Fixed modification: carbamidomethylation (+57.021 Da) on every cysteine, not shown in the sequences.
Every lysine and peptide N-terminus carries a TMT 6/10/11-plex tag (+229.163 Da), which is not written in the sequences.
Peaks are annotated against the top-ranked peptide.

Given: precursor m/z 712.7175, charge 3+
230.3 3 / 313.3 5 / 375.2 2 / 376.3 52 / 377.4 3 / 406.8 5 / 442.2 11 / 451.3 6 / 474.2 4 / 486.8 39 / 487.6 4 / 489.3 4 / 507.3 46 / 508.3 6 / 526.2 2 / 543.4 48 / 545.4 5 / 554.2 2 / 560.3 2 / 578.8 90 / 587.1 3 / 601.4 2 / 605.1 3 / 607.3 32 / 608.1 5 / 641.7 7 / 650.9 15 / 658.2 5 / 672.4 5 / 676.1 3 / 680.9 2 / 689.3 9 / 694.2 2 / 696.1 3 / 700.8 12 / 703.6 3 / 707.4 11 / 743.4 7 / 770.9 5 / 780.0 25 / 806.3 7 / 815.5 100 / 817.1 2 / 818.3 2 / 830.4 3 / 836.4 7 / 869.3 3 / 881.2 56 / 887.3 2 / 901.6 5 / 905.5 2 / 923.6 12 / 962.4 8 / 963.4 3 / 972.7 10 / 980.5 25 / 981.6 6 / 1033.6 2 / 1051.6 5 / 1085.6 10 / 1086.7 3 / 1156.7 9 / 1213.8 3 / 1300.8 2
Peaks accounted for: 376.3 is y1 +K, 507.3 is y2 +M, 707.4 is y4 +EA, 836.4 is y5 +E, 923.6 is y6 +S, 980.5 is y7 +G, 1051.6 is y8 +A, 601.4 is b4, 672.4 is b5 +A, 743.4 is b6 +A, 830.4 is b7 +S, 901.6 is b8 +A, 972.7 is b9 +A, 486.8 is b9++, 1085.6 is b10 +L, 543.4 is b10++, 1156.7 is b11 +A, 578.8 is b11++, 1213.8 is b12 +G, 607.3 is b12++, 1300.8 is b13 +S, 650.9 is b13++, 780.0 is b15++ +EE, 815.5 is b16++ +A, 881.2 is b17++ +M, 489.3 is y2-H2O, 560.3 is y3-H2O, 905.5 is y6-H2O, 962.4 is y7-H2O, 1033.6 is y8-H2O, 770.9 is b15-H2O++, 689.3 is y4-H2O or y12-NH3++, 377.4 is y1 isotope, 508.3 is y2 isotope, 963.4 is y7-H2O isotope, 981.6 is y7 isotope, 1086.7 is b10 isotope
Best hit: TAQAAASAALAGSEEAMK - firm, 99%
Molecular formula: C84[13C]8H156N22[15N]2O31S | Backbone bonds with an ion: 14 of 17 | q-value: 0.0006 | Protein match: Dedicator of cytokinesis protein 7 (PAPYR_8543, A0ABQ8UAH6) | Species: Paratrimastix pyriformis | Observed mass: 2135.131 Da

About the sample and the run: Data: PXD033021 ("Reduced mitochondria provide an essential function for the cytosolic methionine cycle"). Sampled organism(s): Paratrimastix pyriformis. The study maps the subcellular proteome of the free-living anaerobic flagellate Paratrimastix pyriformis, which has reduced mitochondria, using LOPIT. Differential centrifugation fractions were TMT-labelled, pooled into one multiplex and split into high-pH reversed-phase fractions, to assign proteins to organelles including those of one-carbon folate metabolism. Experimental condition: material: cells; tmt channels: differential centrifugation subcellular fractions (LOPIT). Digestion protease: trypsin. For these measurements the instrument was Orbitrap Fusion and fragmentation was done by CID. MS2 resolution: low (0.5 m/z tolerance).